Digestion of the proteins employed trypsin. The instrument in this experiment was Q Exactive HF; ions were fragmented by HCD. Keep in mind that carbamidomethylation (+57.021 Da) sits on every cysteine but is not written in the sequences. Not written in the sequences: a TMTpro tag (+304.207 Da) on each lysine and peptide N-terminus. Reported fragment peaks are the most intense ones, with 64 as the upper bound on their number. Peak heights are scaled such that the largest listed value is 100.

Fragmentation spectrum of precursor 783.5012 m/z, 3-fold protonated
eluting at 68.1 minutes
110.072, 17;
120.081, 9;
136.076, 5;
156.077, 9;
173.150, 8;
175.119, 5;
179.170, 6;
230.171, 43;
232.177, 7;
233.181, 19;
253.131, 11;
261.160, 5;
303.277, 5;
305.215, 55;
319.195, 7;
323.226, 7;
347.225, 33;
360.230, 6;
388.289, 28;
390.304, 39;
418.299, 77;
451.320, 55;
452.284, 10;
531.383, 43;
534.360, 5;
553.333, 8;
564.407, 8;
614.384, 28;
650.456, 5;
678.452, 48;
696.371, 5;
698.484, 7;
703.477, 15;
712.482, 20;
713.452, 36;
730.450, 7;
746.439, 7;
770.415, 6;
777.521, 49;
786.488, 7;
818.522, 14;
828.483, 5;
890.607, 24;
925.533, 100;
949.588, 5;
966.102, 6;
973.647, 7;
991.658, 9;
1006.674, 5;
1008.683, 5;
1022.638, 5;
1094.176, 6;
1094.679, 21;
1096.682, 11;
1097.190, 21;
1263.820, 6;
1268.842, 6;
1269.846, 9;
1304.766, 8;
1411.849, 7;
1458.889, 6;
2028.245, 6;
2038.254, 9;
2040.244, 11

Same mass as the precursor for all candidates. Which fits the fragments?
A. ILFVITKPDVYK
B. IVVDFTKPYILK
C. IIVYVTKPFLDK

A, sequence ILFVITKPDVYK.

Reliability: 0.99
Fragment assignments: y(1)+ = 451.32, y(2)+ = 614.38, y(3)+ = 713.45, y(4)+ = 828.48, y(5)+ = 925.53, y(7)+ = 1458.89, y(8)++ = 786.49, y(11)++ = 966.10, b(1)+ = 418.30, b(2)+ = 531.38, b(3)+ = 678.45, b(4)+ = 777.52, b(5)+ = 890.61, b(6)+ = 991.66, b(7)++ = 712.48, b(9)++ = 818.52, b(11)++ = 949.59, b(6)-H2O+ = 973.65, b(7)-H2O++ = 703.48, a(1)+ = 390.30, a(3)+ = 650.46, internal-LF = 261.16, internal-LFV = 360.23, internal-TK = 534.36, internal-TKPD = 746.44, Imm-F = 120.08, Imm-Y = 136.08, intact tag = 305.22